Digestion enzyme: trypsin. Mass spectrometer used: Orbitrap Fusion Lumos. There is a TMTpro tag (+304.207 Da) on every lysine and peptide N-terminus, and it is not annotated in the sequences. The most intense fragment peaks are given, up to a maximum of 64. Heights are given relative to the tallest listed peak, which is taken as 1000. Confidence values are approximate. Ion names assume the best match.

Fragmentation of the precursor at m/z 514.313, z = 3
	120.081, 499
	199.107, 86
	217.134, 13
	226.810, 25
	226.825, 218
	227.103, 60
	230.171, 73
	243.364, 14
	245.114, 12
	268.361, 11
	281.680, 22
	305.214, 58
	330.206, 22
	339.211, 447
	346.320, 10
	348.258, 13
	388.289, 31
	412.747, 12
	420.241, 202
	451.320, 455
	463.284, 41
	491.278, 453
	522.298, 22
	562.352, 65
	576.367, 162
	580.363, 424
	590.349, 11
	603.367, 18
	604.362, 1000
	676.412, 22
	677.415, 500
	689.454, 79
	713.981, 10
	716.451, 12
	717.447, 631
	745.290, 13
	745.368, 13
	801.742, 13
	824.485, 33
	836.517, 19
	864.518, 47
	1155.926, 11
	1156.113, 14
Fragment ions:
  604.36 b3
  717.45 b4
  677.42 y3
  120.08 immonium F
  451.32 y1
  491.28 b2
  339.21 y3 2+
  580.36 y2
  420.24 b1
  576.37 a3
  199.11 internal PE-CO
  689.45 a4
  562.35 y2-H2O
  227.10 internal PE
  305.21 whole tag
  864.52 b5
  463.28 a2
  824.49 y4
  281.68 y2-H2O 2+
  330.21 y3-H2O 2+
  836.52 a5
  412.75 y4 2+
Best match: DALLFPEK
Confidence: 99%
Mods: only the fixed ones
Formula: C60[13C]14H119N11[15N]4O19
Monoisotopic mass: 1539.9158 Da
Bond coverage: 7 of 7
Observed mass: 1539.917 Da
Order taken from the database: none